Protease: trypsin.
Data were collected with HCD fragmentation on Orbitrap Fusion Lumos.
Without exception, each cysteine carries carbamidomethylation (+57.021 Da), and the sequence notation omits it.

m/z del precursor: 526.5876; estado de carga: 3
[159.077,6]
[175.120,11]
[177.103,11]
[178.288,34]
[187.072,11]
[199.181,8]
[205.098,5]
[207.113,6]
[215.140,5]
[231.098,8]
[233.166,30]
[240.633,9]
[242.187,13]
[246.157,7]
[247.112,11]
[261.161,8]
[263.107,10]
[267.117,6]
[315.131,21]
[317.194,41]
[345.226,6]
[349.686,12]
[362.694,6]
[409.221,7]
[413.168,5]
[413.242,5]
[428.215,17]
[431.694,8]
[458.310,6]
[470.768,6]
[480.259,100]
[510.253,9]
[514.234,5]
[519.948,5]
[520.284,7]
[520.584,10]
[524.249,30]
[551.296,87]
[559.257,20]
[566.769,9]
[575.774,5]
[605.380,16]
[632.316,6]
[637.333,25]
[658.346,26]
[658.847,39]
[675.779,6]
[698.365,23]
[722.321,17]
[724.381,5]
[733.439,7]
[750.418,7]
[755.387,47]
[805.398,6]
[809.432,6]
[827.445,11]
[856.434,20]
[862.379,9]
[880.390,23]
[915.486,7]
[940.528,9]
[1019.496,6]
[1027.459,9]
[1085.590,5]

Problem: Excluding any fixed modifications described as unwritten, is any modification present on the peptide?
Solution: No.

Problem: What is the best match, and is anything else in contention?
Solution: ADQIMYTGFAYAAR (prob. 99%)

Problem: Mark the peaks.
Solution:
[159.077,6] a2
[175.120,11] y1
[177.103,11] internal GF-CO
[178.288,34] ?
[187.072,11] b2
[199.181,8] ?
[205.098,5] internal GF
[207.113,6] ?
[215.140,5] ?
[231.098,8] ?
[233.166,30] ?
[240.633,9] y4++
[242.187,13] ?
[246.157,7] y2
[247.112,11] ?
[261.161,8] ?
[263.107,10] ?
[267.117,6] ?
[315.131,21] b3
[317.194,41] y3
[345.226,6] ?
[349.686,12] y6++
[362.694,6] ?
[409.221,7] ?
[413.168,5] ?
[413.242,5] ?
[428.215,17] b4
[431.694,8] ?
[458.310,6] ?
[470.768,6] ?
[480.259,100] y4
[510.253,9] y9++
[514.234,5] ?
[519.948,5] ?
[520.284,7] ?
[520.584,10] precursor-H2O+++
[524.249,30] ?
[551.296,87] y5
[559.257,20] b5
[566.769,9] y10-H2O++
[575.774,5] y10++
[605.380,16] ?
[632.316,6] y11++
[637.333,25] ?
[658.346,26] ?
[658.847,39] ?
[675.779,6] ?
[698.365,23] y6
[722.321,17] b6
[724.381,5] ?
[733.439,7] ?
[750.418,7] ?
[755.387,47] y7
[805.398,6] ?
[809.432,6] ?
[827.445,11] ?
[856.434,20] y8
[862.379,9] b8-H2O
[880.390,23] b8
[915.486,7] ?
[940.528,9] ?
[1019.496,6] y9
[1027.459,9] b9
[1085.590,5] ?

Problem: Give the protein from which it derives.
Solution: DNA-directed RNA polymerase subunit beta' (rpoC, P0A8T8), residues 621 to 634.

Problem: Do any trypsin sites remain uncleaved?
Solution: No.